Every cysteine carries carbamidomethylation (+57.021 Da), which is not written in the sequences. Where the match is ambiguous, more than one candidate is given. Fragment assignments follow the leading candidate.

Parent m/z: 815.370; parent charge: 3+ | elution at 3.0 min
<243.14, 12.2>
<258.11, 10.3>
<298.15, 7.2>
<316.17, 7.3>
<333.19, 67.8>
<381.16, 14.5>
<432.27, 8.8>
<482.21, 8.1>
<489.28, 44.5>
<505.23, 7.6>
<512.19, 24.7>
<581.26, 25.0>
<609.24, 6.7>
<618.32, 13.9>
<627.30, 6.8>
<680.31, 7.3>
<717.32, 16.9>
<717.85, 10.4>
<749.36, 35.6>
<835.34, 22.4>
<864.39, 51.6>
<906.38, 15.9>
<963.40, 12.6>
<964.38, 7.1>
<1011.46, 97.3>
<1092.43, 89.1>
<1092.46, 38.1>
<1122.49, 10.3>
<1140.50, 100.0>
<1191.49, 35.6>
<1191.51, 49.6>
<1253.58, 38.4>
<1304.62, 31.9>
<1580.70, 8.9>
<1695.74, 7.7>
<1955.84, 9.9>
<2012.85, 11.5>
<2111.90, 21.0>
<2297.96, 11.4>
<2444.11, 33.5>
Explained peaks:
  1140.50 y9
  1011.46 y8
  1092.43 b11
  333.19 y2
  864.39 y7
  1191.51 b12
  489.28 y4
  1253.58 y10
  749.36 y6
  1304.62 b13
  581.26 internal PPEAGE
  512.19 b5
  835.34 b8
  2111.90 b20
  717.32 b14^2
  906.38 b9
  618.32 y5
  963.40 b10
  2012.85 b19
  2297.96 b21
  1122.49 y9-H2O
  1955.84 b18
  1580.70 b15
  432.27 y3
  482.21 b10^2
  1695.74 b16
  505.23 internal LEFD
  316.17 y2-NH3
  627.30 y10^2
  609.24 b6
Possible sequences:
  DGAHMPPEAGEVLEFDMEGVWK	0.99
Modifications: none
Monoisotopic mass: 2443.0824 Da
Explained intensity: 83%
Backbone bonds with an ion: 16 of 21
Neutral mass: 2443.088 Da
Order not shown by the fragments: D1-M5, P7-E8

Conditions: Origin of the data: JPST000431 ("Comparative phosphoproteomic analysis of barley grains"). Conditions of this sample: organism: Hordeum vulgare; material: seed embryo; extract: phosphopeptide enrichment (HAMMOC). Protease for the digest: trypsin. Spectrometer: TripleTOF 5600.